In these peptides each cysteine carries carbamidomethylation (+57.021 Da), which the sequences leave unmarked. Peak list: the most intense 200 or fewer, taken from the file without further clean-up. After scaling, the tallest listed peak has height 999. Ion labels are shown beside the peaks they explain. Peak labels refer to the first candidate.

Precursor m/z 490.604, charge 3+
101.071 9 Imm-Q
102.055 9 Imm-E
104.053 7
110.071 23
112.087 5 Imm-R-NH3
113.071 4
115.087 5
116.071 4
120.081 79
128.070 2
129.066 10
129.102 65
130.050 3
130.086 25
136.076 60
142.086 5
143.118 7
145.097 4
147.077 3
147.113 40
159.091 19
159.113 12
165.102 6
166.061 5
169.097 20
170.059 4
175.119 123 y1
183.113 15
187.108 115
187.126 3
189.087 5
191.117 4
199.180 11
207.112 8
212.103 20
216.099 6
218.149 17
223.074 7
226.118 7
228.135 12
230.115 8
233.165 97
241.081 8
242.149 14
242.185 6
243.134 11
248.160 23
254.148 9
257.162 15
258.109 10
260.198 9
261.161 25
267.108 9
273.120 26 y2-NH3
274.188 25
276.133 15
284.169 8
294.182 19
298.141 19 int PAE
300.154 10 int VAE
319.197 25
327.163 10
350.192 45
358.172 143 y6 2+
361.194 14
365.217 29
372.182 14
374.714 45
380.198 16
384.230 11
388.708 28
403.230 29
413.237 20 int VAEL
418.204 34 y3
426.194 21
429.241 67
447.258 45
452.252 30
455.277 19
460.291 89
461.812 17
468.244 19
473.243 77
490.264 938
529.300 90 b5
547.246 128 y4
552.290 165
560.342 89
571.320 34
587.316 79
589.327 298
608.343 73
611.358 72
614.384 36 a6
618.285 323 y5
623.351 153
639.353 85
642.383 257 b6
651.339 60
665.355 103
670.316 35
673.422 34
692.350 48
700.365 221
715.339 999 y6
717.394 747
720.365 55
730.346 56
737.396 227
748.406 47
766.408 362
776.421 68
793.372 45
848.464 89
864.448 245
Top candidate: KTVAELIPAEQDR - almost certain, 99%
Molecular formula: C63H108N18O22
Calculated monoisotopic mass: 1468.7886 Da
Bond coverage: 7 of 12
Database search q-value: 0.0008
Protein match: Citrate synthase (PPAR00522_LOCUS15355, A0A6U0X887)
Measured neutral mass: 1468.790 Da
Residues the ladder does not order: K1-E5, Q11-D12

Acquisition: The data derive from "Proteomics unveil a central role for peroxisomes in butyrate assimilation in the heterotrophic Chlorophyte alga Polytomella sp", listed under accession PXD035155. The sample was taken from Polytomella sp. SAG 198.80. Recorded for this sample: strain: SAG 198.80; material: cells; medium: HBP medium with butyrate (1 gC/L); time: exponential growth phase. Protein cleavage by trypsin. What were the spectra measured on? Q Exactive HF.